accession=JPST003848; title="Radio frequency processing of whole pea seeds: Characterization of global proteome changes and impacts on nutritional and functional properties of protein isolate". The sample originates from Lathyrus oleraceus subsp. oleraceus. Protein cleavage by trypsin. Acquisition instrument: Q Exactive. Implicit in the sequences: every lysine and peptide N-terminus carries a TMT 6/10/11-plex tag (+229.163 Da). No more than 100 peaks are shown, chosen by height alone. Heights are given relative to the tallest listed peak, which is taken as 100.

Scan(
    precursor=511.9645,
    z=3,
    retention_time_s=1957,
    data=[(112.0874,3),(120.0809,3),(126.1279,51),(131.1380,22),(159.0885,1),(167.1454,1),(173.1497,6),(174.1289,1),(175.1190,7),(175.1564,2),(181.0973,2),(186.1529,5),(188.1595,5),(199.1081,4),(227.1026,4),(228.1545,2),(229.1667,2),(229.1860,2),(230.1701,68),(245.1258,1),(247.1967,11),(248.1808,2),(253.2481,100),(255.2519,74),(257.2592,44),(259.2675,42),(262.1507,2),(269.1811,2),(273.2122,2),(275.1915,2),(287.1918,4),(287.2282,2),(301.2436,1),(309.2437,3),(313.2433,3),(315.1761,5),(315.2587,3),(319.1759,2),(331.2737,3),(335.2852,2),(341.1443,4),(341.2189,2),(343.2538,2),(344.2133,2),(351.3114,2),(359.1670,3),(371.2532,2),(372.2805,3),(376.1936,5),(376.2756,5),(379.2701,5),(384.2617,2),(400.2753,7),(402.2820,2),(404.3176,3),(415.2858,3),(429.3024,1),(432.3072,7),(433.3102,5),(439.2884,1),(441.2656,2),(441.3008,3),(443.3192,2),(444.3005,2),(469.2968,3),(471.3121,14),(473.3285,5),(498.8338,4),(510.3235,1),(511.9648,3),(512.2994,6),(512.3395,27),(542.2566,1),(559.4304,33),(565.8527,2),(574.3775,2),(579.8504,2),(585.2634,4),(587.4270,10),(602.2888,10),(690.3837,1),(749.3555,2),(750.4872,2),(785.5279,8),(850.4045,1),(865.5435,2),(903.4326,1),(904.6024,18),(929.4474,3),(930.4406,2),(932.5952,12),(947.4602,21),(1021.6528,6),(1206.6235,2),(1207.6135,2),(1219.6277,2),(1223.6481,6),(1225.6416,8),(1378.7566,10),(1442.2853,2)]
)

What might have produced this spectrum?
KPTFPENSR (99%)

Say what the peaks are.
230.1701: intact tag
126.1279: tag reporter
559.4304: a1
131.1380: tag reporter
947.4602: y8
904.6024: a4
932.5952: b4
587.4270: b1
602.2888: y5
785.5279: b3
175.1190: y1
376.1936: y3
585.2634: y5-NH3
511.9648: parent+++
120.0809: imm. F
112.0874: imm. R-NH3
359.1670: y3-NH3
929.4474: y8-H2O
384.2617: b3-H2O++
262.1507: y2
749.3555: y6
579.8504: b6++
245.1258: y2-NH3
850.4045: y7

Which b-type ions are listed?
b1, b3, b4 and b6.